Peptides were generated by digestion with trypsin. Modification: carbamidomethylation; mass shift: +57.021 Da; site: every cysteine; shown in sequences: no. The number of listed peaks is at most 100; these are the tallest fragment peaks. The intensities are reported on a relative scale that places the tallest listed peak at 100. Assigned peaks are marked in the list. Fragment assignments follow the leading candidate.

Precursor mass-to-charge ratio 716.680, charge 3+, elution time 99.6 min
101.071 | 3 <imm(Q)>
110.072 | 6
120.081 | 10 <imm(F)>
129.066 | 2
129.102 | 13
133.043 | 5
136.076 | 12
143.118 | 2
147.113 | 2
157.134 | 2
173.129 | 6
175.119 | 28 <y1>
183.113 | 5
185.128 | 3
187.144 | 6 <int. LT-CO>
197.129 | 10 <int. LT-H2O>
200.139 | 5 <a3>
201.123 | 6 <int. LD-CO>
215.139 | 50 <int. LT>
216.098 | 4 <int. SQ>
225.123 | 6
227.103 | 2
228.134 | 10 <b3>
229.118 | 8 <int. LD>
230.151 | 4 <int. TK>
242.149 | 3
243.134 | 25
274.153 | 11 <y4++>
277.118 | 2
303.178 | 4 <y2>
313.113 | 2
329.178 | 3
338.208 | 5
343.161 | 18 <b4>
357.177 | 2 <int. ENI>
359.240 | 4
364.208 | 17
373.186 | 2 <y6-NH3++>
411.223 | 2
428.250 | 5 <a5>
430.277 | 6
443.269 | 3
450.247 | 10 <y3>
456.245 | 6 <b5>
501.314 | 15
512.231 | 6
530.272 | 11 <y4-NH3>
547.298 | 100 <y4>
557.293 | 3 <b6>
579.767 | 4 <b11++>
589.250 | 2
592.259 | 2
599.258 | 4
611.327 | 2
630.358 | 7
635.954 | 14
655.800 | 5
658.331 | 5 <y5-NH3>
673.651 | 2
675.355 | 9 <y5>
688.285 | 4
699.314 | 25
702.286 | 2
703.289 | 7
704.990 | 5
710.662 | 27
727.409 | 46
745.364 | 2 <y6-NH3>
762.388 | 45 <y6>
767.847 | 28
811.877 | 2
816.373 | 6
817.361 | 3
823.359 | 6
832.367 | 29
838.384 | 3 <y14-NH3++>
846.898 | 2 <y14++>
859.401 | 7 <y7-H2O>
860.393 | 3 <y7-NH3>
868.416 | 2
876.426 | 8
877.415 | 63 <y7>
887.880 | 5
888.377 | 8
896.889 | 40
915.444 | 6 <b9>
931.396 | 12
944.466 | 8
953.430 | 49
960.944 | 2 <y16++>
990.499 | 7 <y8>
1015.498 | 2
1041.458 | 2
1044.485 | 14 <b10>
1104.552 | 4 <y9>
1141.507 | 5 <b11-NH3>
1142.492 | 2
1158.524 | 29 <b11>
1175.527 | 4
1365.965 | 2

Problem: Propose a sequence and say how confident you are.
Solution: {"GGLDLTKDDENIN(deam)SQPFQR": 0.99}

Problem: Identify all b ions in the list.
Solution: b3, b4, b5, b6, b9, b10 and b11.